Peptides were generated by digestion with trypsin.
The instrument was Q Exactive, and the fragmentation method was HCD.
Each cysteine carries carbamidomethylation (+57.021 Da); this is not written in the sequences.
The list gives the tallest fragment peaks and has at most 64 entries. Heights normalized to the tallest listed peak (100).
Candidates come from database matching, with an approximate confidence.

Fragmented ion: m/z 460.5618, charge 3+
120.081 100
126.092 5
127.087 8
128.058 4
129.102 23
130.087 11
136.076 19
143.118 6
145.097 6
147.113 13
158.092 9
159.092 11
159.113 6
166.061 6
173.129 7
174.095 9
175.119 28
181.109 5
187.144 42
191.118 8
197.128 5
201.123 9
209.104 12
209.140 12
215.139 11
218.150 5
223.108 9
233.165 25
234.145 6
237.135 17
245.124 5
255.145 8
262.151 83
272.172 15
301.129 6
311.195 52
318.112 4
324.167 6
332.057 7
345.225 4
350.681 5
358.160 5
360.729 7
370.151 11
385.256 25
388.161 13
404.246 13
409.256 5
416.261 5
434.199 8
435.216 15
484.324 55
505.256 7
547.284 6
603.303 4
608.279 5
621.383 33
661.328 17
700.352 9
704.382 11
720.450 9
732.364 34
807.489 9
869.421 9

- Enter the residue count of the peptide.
  12 residues long.

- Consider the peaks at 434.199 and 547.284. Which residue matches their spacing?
  Subtraction gives 113.085, which matches the residue mass of leucine or isoleucine (L/I) (113.084).

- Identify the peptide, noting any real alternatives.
  1. LFSYHANIGDSR (confidence 0.99)

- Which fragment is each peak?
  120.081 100 immonium F
126.092 5 unassigned
127.087 8 unassigned
128.058 4 unassigned
129.102 23 unassigned
130.087 11 unassigned
136.076 19 immonium Y
143.118 6 unassigned
145.097 6 unassigned
147.113 13 unassigned
158.092 9 y1-17
159.092 11 unassigned
159.113 6 unassigned
166.061 6 unassigned
173.129 7 unassigned
174.095 9 unassigned
175.119 28 y1
181.109 5 unassigned
187.144 42 unassigned
191.118 8 unassigned
197.128 5 unassigned
201.123 9 unassigned
209.104 12 unassigned
209.140 12 unassigned
215.139 11 unassigned
218.150 5 unassigned
223.108 9 unassigned
233.165 25 a2
234.145 6 unassigned
237.135 17 unassigned
245.124 5 y2-17
255.145 8 unassigned
262.151 83 y2
272.172 15 unassigned
301.129 6 unassigned
311.195 52 unassigned
318.112 4 unassigned
324.167 6 unassigned
332.057 7 unassigned
345.225 4 unassigned
350.681 5 unassigned
358.160 5 unassigned
360.729 7 unassigned
370.151 11 SYH-18 internal
385.256 25 unassigned
388.161 13 SYH internal
404.246 13 unassigned
409.256 5 unassigned
416.261 5 unassigned
434.199 8 y4
435.216 15 y8^2
484.324 55 unassigned
505.256 7 unassigned
547.284 6 y5
603.303 4 unassigned
608.279 5 unassigned
621.383 33 unassigned
661.328 17 y6
700.352 9 unassigned
704.382 11 unassigned
720.450 9 unassigned
732.364 34 y7
807.489 9 unassigned
869.421 9 y8

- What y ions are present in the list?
  y1, y2, y4, y5, y6, y7 and y8.